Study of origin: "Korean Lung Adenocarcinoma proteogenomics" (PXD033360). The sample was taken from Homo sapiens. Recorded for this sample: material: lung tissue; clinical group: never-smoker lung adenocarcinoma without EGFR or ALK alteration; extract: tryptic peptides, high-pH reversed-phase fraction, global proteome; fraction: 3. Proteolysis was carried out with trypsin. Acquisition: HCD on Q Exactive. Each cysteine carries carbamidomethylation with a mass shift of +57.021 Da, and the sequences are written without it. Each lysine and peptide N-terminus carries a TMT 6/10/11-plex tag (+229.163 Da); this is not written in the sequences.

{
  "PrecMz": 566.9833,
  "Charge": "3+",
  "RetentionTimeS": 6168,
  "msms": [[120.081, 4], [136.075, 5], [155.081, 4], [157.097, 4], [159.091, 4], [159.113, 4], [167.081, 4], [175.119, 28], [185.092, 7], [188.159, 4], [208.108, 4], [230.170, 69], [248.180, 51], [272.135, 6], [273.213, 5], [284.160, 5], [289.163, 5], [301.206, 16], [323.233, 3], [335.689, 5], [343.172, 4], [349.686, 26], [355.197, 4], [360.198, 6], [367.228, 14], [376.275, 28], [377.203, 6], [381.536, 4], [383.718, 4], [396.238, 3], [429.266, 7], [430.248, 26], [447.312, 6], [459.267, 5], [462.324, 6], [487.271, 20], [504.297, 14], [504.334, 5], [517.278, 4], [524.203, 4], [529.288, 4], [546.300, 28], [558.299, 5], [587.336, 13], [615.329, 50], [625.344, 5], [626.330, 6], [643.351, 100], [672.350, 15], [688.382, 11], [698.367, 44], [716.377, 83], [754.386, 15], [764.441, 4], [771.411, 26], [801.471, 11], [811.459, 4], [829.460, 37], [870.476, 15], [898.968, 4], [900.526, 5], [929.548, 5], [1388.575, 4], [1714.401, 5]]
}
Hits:
* AEGQTLVQPSVANR | 99%
Modified residues: only the fixed ones; Theoretical neutral mass: 1697.9263 Da; Mass error: +1.0 ppm; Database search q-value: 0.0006; Source protein: Plakophilin-4 (PKP4, Q99569); Observed mass: 1697.928 Da
Interpreted peaks:
157.097: PS-CO internal
167.081: PS-H2O internal
175.119: y1
185.092: PS internal
230.170: cleaved tag
272.135: y2-NH3
273.213: a1
284.160: PSV internal
289.163: y2
301.206: b1
343.172: y3-NH3
355.197: PSVA internal
360.198: y3
377.203: y7-H2O++
430.248: b2
459.267: y4
487.271: b3
546.300: y5
587.336: a4
615.329: b4
625.344: y6-H2O
626.330: y6-NH3
643.351: y6
688.382: a5
698.367: b5-H2O
716.377: b5
754.386: y7-NH3
771.411: y7
801.471: a6
829.460: b6
870.476: y8